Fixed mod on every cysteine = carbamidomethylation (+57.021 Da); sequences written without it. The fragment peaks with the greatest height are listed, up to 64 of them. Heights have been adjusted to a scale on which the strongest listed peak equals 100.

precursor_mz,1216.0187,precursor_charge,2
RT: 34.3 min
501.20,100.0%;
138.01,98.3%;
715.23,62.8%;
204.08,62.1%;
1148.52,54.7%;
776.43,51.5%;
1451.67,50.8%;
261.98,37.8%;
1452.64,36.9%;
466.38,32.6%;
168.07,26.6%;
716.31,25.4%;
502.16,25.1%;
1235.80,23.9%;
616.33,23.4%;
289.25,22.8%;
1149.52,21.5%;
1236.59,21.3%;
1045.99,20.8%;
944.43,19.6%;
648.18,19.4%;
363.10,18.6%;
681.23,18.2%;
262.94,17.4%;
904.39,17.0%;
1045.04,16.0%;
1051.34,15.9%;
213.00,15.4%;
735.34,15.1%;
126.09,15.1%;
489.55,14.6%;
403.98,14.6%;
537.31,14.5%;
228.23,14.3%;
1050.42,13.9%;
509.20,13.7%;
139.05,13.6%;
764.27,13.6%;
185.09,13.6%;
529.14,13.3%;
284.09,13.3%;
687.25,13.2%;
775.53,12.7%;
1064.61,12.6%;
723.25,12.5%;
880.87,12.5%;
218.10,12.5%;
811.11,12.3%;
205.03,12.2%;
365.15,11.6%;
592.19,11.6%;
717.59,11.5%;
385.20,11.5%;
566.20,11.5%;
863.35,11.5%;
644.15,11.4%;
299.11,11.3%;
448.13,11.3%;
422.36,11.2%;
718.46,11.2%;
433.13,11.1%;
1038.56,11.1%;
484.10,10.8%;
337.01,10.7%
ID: GISCM(+15.99)NTTVSESPFQCDPDAAK (prob. 99%)
Mods: oxidation on M5
Chemical formula: C98H155N27O39S3
Calculated monoisotopic mass: 2430.0138 Da
Error: +3.7 ppm
Backbone bonds with an ion: 8 of 21
Measured neutral mass: 2430.023 Da
Fragment annotation: 501.20 -> y5, 1148.52 -> y10, 776.43 -> y7, 1451.67 -> y13, 1452.64 -> y13 isotope, 502.16 -> y5 isotope, 616.33 -> y6, 289.25 -> y3, 1149.52 -> y10 isotope, 904.39 -> y8, 537.31 -> a5, 1050.42 -> b10-NH3, 218.10 -> y2, 863.35 -> b8-H2O

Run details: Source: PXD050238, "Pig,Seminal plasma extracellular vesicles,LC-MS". The sample was taken from Sus scrofa domesticus. Proteins were cut into peptides with trypsin. Instrument: Orbitrap Fusion, HCD. Fragment masses are of low resolution, good to about 0.5 m/z.